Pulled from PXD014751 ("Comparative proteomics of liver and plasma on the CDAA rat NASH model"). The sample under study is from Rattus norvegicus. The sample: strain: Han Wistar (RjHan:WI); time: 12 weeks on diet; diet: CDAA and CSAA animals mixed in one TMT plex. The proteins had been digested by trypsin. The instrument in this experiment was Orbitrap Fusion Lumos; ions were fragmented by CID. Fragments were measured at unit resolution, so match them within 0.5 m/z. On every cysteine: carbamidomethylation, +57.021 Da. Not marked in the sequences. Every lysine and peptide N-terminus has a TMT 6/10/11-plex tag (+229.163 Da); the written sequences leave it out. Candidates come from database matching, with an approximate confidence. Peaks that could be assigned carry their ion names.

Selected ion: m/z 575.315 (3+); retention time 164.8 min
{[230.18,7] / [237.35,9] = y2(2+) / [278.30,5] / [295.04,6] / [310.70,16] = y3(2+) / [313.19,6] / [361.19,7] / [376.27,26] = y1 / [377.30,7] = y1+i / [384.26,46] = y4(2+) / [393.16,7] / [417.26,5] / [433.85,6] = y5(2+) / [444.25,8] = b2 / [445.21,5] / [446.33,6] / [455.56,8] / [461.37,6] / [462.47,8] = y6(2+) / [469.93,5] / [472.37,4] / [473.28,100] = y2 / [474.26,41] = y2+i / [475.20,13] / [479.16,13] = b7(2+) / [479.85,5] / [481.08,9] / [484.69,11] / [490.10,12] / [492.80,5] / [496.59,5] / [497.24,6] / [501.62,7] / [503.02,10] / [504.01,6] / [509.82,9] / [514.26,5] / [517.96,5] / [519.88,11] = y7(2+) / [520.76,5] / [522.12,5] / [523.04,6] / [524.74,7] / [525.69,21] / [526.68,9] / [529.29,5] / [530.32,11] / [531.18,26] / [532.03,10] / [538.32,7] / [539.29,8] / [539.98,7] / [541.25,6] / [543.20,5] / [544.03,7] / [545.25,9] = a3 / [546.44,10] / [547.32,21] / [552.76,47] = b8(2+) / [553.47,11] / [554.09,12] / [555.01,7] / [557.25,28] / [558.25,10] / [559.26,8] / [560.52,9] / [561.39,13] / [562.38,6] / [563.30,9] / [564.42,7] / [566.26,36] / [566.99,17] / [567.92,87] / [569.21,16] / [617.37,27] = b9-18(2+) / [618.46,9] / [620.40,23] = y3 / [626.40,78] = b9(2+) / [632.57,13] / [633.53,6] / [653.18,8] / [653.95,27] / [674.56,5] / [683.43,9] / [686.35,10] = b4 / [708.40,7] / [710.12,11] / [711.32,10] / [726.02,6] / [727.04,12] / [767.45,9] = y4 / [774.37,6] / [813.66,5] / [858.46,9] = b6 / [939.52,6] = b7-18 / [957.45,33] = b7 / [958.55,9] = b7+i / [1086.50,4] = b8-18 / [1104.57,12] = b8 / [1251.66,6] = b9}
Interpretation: DVEIN(deam)GVFM(ox)PK (0.95)
Share of listed intensity explained: 43%; Backbone bonds with an ion: 8 of 10; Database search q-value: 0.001